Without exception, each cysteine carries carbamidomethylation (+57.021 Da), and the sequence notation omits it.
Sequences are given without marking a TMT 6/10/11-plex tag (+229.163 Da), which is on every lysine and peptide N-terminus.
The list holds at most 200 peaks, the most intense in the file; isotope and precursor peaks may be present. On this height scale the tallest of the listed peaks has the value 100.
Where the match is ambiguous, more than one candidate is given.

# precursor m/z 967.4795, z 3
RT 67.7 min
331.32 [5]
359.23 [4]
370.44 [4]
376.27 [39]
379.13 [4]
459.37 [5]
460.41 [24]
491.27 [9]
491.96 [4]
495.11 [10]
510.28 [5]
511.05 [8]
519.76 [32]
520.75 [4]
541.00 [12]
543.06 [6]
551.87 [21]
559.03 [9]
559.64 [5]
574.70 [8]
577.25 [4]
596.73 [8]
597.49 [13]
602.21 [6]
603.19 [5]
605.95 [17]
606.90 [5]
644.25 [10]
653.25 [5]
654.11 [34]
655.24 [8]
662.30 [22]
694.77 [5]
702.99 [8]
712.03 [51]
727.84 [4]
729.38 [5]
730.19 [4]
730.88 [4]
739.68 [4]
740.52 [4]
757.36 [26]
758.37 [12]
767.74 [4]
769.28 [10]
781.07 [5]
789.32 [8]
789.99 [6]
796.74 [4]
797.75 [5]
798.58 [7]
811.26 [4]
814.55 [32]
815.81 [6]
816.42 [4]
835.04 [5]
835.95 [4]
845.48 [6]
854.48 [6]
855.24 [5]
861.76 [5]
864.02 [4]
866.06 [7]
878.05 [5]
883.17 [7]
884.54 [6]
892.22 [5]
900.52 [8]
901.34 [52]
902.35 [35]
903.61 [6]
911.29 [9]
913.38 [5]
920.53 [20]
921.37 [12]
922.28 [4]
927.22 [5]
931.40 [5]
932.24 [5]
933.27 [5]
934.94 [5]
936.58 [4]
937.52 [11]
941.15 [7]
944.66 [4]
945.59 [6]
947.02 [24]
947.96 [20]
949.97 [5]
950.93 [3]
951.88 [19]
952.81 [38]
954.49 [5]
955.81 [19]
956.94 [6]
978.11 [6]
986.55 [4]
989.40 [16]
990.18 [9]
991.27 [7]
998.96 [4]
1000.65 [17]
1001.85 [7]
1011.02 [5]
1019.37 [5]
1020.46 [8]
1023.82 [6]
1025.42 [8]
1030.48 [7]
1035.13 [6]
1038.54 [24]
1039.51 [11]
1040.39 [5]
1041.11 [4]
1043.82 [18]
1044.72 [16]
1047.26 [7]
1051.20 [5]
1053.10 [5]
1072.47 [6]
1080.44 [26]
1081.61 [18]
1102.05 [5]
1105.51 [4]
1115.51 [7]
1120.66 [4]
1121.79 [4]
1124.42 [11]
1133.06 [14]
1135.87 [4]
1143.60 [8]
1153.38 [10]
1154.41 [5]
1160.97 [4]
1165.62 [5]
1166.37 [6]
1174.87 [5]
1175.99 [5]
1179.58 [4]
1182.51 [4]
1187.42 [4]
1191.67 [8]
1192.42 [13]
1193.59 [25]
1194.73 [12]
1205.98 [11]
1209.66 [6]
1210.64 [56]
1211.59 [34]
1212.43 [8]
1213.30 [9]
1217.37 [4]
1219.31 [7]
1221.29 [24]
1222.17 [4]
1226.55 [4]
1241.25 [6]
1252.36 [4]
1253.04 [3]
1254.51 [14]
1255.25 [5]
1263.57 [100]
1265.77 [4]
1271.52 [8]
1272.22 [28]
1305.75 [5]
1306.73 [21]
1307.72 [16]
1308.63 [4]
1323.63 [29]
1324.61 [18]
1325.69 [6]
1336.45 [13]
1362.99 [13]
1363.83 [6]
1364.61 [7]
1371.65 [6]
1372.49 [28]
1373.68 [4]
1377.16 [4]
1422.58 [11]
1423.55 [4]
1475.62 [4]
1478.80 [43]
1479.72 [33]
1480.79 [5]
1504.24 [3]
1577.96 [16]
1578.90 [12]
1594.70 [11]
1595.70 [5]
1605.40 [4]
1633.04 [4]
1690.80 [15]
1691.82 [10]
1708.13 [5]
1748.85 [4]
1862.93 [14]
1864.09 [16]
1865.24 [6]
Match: ETPSLYCLLGDVLGDHSCYDK (0.99)
Calculated mass: 2899.4138 Da; Explained intensity: 52%; Backbone bonds with an ion: 19 of 20; Protein's organism: Homo sapiens; Precursor neutral mass: 2899.417 Da; Residues the ladder does not order: P3-S4
Ion assignments: [(376.27, "y1"), (460.41, "b2"), (491.27, "y2"), (519.76, "y6(2+)"), (605.95, "y8(2+)"), (644.25, "b4"), (654.11, "y3 or b9(2+)"), (662.30, "y9(2+)"), (712.03, "y10(2+)"), (757.36, "b5"), (758.37, "b5 iso1"), (769.28, "y11(2+)"), (814.55, "y4"), (901.34, "y5"), (902.35, "y5 iso1"), (911.29, "y14(2+)"), (920.53, "b6"), (921.37, "b6 iso1"), (1000.65, "b16(2+)"), (1038.54, "y6"), (1039.51, "y6 iso1"), (1080.44, "b7"), (1081.61, "b7 iso1"), (1124.42, "b18(2+)"), (1153.38, "y7"), (1154.41, "y7 iso1"), (1193.59, "b8"), (1194.73, "b8 iso1"), (1205.98, "b19(2+)"), (1210.64, "y8"), (1211.59, "y8 iso1"), (1221.29, "y19(2+)"), (1263.57, "b20(2+)"), (1271.52, "y20(2+)"), (1306.73, "b9"), (1307.72, "b9 iso1"), (1323.63, "y9"), (1324.61, "y9 iso1"), (1422.58, "y10"), (1423.55, "y10 iso1"), (1478.80, "b11"), (1479.72, "b11 iso1"), (1577.96, "b12"), (1578.90, "b12 iso1"), (1594.70, "y12"), (1595.70, "y12 iso1"), (1690.80, "b13"), (1691.82, "b13 iso1"), (1862.93, "b15"), (1864.09, "b15 iso1")]

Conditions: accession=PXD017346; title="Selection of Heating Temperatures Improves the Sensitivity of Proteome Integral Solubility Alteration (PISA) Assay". Sample origin: Homo sapiens. The sample: material: cell line lysate. Digested with trypsin. Precursors were fragmented using CID; instrument: Orbitrap Fusion. Fragments were measured at unit resolution, so match them within 0.5 m/z.